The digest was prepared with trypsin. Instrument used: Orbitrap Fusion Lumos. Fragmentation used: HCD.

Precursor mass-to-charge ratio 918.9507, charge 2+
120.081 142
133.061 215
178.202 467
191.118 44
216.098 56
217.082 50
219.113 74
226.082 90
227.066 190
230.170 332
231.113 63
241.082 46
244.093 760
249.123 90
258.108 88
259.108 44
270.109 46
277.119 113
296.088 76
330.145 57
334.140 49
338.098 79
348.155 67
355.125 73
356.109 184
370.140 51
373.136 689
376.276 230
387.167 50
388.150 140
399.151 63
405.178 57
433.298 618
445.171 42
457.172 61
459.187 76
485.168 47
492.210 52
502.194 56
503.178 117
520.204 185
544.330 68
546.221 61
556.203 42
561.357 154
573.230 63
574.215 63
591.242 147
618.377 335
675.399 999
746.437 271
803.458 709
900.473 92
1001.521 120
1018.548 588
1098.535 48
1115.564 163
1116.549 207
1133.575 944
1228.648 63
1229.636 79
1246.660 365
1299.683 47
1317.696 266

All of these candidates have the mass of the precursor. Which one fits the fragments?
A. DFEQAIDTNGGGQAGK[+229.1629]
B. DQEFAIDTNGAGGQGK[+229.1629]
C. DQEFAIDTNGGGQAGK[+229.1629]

The answer is B. Matched b and y ions by option: 10 for A, 15 for B and 12 for C.

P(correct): 99%
Assignments:
ion	m/z
imm. F	120.081
int(FA-CO)	191.118
a2	216.098
int(DT)	217.082
int(FA)	219.113
b2-H2O	226.082
b2-NH3	227.066
tag ion	230.170
b2	244.093
int(EF-CO)	249.123
int(QE)	258.108
int(EF-H2O)	259.108
int(EF)	277.119
int(EFA-H2O)	330.145
int(EFA)	348.155
b3-H2O	355.125
b3-NH3	356.109
b3	373.136
y1	376.276
int(QEF-H2O)	387.167
int(DTNG)	388.150
int(QEF)	405.178
y2	433.298
a4	492.210
b4-H2O	502.194
b4-NH3	503.178
b4	520.204
y3-NH3	544.330
y3	561.357
b5-H2O	573.230
b5-NH3	574.215
b5	591.242
y4	618.377
y5	675.399
y6	746.437
y7	803.458
y8-NH3	900.473
y9-NH3	1001.521
y9	1018.548
y10-H2O	1115.564
y10-NH3	1116.549
y10	1133.575
y11-H2O	1228.648
y11-NH3	1229.636
y11	1246.660
y12-H2O	1299.683
y12	1317.696